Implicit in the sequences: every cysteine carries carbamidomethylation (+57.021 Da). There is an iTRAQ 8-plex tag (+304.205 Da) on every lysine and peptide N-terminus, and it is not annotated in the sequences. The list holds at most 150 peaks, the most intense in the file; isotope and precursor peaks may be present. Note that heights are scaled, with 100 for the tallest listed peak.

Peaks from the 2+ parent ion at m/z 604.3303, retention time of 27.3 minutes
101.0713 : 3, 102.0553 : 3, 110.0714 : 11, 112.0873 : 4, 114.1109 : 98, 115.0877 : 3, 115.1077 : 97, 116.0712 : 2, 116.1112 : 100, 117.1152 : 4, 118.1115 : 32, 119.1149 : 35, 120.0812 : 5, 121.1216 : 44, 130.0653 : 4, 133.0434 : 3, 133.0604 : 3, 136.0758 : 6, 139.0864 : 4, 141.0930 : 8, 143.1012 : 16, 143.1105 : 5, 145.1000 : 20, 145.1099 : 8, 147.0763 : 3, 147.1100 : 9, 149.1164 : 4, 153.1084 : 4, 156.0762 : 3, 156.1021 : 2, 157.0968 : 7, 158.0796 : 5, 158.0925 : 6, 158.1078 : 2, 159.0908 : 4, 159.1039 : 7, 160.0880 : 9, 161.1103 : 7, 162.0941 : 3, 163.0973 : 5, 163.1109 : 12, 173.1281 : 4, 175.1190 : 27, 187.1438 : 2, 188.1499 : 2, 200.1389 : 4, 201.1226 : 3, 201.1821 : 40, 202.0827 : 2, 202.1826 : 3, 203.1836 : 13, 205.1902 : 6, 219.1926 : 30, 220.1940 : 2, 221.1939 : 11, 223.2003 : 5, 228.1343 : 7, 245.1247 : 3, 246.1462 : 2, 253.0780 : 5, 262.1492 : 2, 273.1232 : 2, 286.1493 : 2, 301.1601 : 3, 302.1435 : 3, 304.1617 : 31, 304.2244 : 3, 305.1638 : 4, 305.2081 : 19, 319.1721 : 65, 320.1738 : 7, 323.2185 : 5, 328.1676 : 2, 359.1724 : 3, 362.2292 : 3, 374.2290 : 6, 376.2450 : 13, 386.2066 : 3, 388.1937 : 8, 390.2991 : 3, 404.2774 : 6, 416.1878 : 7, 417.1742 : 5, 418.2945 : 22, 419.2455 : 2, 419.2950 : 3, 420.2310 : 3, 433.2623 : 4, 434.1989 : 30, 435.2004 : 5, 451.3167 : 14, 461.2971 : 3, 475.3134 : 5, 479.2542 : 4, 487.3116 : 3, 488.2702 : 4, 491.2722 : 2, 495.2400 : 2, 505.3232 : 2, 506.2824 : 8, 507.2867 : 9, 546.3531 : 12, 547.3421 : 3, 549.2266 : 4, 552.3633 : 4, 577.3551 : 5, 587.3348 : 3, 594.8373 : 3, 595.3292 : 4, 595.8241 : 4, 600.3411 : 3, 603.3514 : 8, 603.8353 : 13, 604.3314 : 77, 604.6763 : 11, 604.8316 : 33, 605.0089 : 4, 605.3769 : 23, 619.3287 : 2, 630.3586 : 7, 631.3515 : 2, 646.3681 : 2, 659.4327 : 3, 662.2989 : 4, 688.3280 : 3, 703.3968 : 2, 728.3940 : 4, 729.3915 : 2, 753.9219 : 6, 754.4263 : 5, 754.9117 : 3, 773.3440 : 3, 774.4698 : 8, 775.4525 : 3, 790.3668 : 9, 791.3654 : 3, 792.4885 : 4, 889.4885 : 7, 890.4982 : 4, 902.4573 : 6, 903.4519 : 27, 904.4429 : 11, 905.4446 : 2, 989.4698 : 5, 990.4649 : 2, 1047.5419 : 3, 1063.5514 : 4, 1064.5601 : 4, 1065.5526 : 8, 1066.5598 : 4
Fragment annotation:
imm Q: 101.0713
imm R-NH3: 112.0873
tag reporter: 114.1109
tag reporter: 115.1077
tag reporter: 116.1112
tag reporter: 117.1152
tag reporter: 118.1115
tag reporter: 119.1149
tag reporter: 121.1216
y(1)-NH3: 158.0925
y(1): 175.1190
y(2)-NH3: 245.1247
y(2): 262.1492
y(3)-H2O: 301.1601
y(3)-NH3: 302.1435
y(3): 319.1721
y(3) 13C: 320.1738
a(1): 390.2991
y(4)-H2O: 416.1878
y(4)-NH3: 417.1742
b(1): 418.2945
b(1) 13C: 419.2950
y(4): 434.1989
y(4) 13C: 435.2004
b(2): 546.3531
y(5): 549.2266
precursor-H2O²⁺: 595.3292
precursor²⁺: 604.3314
precursor²⁺ 13C: 604.8316
b(3): 659.4327
y(6): 662.2989
y(7)-NH3: 773.3440
b(4): 774.4698
y(7): 790.3668
y(7) 13C: 791.3654
b(5): 889.4885
b(5) 13C: 890.4982
Peptide matches:
* LQIDN[+0.9840]GSR (99%)
Molecular formula: C43[13C]7H86N15[15N]O18
Precursor error: -4.2 ppm
Share of listed intensity explained: 52%
Bond coverage: 7 of 7
Precursor neutral mass: 1206.646 Da
Residues whose order the peaks leave open: none

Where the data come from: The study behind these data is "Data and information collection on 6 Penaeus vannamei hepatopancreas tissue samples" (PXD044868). Taxon: Penaeus vannamei. Shrimp (Penaeus vannamei) were injected with dsRNA against interferon regulatory factor (PvIRF) or control EGFP dsRNA, then infected with white spot syndrome virus 12 h later. Hepatopancreas was collected 12 h after infection, pooled into three subgroups per group, and profiled by iTRAQ quantitative proteomics. Recorded for this sample: material: hepatopancreas; treatment: white spot syndrome virus infection; time: 12 h post infection. Digestion: trypsin. MS/MS acquired on Q Exactive HF.